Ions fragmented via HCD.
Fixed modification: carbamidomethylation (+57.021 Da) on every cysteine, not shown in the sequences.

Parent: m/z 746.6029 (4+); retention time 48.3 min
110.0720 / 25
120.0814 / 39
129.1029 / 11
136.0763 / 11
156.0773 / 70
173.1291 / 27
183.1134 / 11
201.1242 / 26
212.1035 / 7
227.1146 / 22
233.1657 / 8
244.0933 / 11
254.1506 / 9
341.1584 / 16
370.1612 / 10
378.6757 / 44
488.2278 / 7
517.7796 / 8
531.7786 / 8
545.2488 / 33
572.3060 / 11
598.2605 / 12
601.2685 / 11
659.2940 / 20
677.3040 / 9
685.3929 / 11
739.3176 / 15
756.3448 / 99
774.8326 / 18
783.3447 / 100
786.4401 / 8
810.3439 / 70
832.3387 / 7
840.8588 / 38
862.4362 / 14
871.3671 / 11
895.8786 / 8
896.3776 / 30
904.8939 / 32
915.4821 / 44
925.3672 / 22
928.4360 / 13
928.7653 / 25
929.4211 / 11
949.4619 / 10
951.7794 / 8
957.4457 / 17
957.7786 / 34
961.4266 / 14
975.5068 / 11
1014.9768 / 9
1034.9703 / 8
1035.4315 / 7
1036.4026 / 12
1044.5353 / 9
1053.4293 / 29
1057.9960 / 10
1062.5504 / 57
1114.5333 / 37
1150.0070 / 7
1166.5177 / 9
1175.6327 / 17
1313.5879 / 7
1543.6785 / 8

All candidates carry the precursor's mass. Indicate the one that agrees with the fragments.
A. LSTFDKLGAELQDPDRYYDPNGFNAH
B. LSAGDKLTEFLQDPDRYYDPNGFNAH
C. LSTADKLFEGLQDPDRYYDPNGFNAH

Answer: B, LSAGDKLTEFLQDPDRYYDPNGFNAH. The counts of b and y ions that match are 21 for A, 27 for B and 21 for C.

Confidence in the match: confident, 99%
Ion assignments:
110.0720,immonium H
120.0814,immonium F
136.0763,immonium Y
156.0773,y1
173.1291,a2
183.1134,b2-H2O
201.1242,b2
212.1035,internal PN
227.1146,y2
244.0933,internal QD
254.1506,b3-H2O
341.1584,y3
370.1612,y7-NH3^2+
378.6757,y7^2+
488.2278,y4
531.7786,b10^2+
545.2488,y5
572.3060,b6
598.2605,internal DRYY
659.2940,y6
677.3040,y11^2+
685.3929,b7
739.3176,y7-NH3
756.3448,y7
774.8326,y13-NH3^2+
783.3447,y13^2+
786.4401,b8
810.3439,internal PDRYYD
832.3387,y14-NH3^2+
840.8588,y14^2+
871.3671,y8
895.8786,y15-H2O^2+
896.3776,y15-NH3^2+
904.8939,y15^2+
915.4821,b9
928.4360,y24^3+
928.7653,y24^3+ isotope
957.4457,y25^3+
957.7786,y25^3+ isotope
961.4266,y16^2+
1034.9703,y17^2+
1044.5353,b10-H2O
1062.5504,b10
1114.5333,b19^2+
1150.0070,y19^2+
1175.6327,b11